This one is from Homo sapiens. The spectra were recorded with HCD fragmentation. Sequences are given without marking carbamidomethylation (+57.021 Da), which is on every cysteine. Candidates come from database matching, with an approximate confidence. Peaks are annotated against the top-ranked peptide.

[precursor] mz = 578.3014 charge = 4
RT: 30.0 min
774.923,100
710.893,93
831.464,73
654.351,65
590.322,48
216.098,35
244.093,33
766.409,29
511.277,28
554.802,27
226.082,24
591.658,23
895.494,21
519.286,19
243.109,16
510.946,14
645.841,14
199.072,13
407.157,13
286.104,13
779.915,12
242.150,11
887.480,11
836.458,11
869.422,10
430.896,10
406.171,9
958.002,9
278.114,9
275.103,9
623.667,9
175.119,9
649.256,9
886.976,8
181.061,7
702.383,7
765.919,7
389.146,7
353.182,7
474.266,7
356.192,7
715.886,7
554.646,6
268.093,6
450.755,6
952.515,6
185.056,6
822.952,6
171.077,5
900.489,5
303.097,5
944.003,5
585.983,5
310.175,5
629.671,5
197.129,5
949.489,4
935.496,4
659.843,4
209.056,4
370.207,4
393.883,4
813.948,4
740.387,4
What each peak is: 175.119 y1 +R | 450.755 y7(2+) | 519.286 y8(2+) +H | 554.802 y9(2+) +A | 370.207 y9(3+) | 590.322 y10(2+) +A | 393.883 y10(3+) | 654.351 y11(2+) +Q | 710.893 y12(2+) +L | 474.266 y12(3+) | 774.923 y13(2+) +Q | 831.464 y14(2+) +L | 554.646 y14(3+) | 895.494 y15(2+) +Q | 952.515 y16(2+) +N | 244.093 b2 +NE | 407.157 b3 +Y | 649.256 b5 +NQ | 645.841 y11-17(2+) | 702.383 y12-17(2+) | 765.919 y13-18(2+) | 766.409 y13-17(2+) | 822.952 y14-17(2+) | 886.976 y15-17(2+) | 944.003 y16-17(2+) | 226.082 b2-18 | 389.146 b3-18 | 216.098 a2 | 242.150 int. QL | 243.109 int. NQ | 278.114 int. YN | 356.192 int. NQL | 406.171 int. YNQ | 887.480 y15-17(2+)+i
Candidates, best first:
* NEYNQLQLQAAHAQEQIRR (prob. 0.99)
Mods: none
Molecular formula: C97H156N34O32
Calculated monoisotopic mass: 2309.1625 Da
Error: +6.1 ppm
Bonds covered: 12 of 18
From protein: Alpha-S1-casein (CSN1S1, P47710)
Species: Homo sapiens
Measured neutral mass: 2309.176 Da